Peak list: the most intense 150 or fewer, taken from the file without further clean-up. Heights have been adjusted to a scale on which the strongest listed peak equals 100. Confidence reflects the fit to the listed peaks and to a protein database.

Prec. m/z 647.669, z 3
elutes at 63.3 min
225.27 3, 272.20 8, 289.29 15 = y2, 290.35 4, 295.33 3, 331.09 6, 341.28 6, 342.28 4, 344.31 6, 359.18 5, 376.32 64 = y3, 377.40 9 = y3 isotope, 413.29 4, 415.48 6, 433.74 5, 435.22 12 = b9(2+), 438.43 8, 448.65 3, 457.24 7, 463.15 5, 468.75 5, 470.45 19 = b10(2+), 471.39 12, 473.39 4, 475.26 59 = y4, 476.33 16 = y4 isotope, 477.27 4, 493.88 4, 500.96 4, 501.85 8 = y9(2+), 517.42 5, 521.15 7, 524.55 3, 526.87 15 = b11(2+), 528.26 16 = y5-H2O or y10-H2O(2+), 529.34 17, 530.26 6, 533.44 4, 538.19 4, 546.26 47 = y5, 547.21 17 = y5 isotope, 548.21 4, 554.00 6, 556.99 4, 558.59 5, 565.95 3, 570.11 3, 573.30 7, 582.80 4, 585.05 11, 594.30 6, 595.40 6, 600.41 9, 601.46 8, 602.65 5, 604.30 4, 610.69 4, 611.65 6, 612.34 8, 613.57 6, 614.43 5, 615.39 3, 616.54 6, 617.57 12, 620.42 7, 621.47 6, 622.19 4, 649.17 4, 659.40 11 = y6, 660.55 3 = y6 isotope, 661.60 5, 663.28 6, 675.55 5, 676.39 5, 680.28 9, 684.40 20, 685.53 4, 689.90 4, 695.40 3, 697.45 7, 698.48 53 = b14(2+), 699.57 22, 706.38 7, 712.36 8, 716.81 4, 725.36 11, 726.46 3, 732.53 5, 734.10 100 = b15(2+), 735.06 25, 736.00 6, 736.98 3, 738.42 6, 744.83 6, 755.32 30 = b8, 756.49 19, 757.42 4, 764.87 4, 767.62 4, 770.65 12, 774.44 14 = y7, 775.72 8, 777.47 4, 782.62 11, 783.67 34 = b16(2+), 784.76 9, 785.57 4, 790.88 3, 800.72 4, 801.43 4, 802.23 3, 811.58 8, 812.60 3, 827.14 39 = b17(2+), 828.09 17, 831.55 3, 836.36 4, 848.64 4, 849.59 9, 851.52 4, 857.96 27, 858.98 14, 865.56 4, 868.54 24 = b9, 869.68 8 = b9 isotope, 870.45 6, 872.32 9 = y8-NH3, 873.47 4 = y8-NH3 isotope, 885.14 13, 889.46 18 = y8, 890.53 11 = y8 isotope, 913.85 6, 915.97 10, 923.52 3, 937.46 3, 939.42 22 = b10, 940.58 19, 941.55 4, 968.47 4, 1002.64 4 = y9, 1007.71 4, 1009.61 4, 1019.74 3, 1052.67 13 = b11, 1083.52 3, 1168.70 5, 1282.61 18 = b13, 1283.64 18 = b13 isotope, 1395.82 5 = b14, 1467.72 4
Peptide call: [+57.0215]-GLNGADAVLALDDIAVSNR - 85% or something else - 15%
Modifications: carbamidomethylation on the N-terminus
Source protein: Probable cytosol aminopeptidase (pepA, Q88P73)
Residues: 102-120
Protein's organism: Pseudomonas putida
Precursor neutral mass: 1939.985 Da
Order not shown by the fragments: G1-V8, N18-R19

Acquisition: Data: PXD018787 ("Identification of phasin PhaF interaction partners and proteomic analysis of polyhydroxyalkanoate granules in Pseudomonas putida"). In terms of species, the sample is from Pseudomonas putida KT2440. Sample conditions: strain: KT2440; material: PHA granules; medium: M63 nitrogen-limited minimal medium with 15 mM sodium octanoate; time: 24 hours; extract: sucrose gradient granule isolation. Proteolysis: trypsin. Instrument: LTQ Orbitrap Velos; fragmentation: CID. Fragments were measured at unit resolution, so match them within 0.5 m/z.